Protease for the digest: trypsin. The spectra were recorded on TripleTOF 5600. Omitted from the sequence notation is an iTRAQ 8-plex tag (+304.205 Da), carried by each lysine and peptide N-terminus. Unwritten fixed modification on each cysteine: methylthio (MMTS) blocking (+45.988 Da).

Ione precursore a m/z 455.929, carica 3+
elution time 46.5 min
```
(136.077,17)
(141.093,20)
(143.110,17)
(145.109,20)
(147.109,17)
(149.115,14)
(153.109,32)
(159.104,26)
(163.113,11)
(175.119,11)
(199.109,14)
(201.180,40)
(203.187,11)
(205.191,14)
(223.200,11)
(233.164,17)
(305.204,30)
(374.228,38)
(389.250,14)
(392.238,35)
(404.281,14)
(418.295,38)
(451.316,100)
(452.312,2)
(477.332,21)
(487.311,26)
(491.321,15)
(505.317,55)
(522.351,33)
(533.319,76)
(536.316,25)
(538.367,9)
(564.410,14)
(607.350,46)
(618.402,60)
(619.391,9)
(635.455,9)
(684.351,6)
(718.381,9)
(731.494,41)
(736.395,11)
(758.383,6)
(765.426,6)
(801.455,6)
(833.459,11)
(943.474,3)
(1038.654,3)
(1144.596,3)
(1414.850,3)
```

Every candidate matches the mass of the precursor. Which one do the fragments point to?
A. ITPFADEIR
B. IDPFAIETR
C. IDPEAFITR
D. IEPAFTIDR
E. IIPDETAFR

Result: C, IDPEAFITR.

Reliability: confident, 99%
What each peak is: [(533.32, "b2"), (607.35, "y5"), (418.30, "b1"), (536.32, "y4"), (389.25, "y3"), (175.12, "y1"), (736.40, "y6"), (833.46, "y7"), (718.38, "y6-H2O")]